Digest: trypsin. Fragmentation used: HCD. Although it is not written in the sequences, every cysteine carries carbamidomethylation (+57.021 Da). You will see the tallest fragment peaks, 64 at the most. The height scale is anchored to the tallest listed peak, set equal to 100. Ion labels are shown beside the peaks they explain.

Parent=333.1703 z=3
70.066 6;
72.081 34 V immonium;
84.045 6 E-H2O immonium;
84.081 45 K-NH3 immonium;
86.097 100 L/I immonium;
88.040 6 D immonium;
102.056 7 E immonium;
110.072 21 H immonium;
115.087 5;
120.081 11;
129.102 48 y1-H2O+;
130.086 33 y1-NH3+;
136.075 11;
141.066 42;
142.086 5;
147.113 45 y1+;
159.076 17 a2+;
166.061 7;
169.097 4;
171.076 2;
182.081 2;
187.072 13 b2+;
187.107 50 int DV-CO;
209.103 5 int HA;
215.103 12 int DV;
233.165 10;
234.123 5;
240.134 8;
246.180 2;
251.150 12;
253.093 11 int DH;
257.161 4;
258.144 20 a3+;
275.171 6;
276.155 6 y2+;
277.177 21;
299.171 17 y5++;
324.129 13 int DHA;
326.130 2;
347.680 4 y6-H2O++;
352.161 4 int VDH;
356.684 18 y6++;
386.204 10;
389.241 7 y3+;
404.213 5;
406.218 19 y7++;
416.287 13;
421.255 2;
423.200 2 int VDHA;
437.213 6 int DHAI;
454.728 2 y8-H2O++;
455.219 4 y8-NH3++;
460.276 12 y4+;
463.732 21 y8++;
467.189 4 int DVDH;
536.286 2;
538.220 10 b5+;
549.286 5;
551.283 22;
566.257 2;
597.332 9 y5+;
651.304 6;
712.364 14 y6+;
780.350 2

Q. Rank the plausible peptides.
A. ADVDHAIEK
Confidence: very high
Other possibilities: none found